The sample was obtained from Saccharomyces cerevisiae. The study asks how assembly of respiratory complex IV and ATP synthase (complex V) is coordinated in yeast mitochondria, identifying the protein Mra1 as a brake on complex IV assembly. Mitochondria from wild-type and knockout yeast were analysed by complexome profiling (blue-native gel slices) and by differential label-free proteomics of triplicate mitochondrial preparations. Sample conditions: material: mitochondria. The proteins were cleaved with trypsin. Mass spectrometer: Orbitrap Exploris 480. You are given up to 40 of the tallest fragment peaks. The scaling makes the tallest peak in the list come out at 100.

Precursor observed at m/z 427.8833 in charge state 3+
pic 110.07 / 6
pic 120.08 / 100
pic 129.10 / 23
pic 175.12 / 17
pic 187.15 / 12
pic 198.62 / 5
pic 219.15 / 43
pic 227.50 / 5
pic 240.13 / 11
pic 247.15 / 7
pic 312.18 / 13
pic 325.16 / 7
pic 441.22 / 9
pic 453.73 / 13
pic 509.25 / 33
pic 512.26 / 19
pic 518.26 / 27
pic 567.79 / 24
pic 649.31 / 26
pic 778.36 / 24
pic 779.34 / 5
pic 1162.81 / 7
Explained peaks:
175.12,y1
312.18,y2
441.22,y3
512.26,y4
649.31,y5
325.16,y5²⁺
778.36,y6
453.73,y7²⁺
518.26,y8²⁺
567.79,y9²⁺
247.15,b2
509.25,y8-H2O²⁺
219.15,a2
110.07,immonium H
120.08,immonium F
Peptide call: FVEKEHAEHR
Posterior probability: 99%
Competing matches: none found
Modifications: none | Molecular formula: C56H84N18O17 | Precursor mass error: +1.5 ppm | Matched intensity: 85% | Protein match: Cytochrome c oxidase subunit 13, mitochondrial (COX13, P32799) | Protein positions: 72-81 | Protein's organism: Saccharomyces cerevisiae | Observed mass: 1280.628 Da | Residues whose order the peaks leave open: none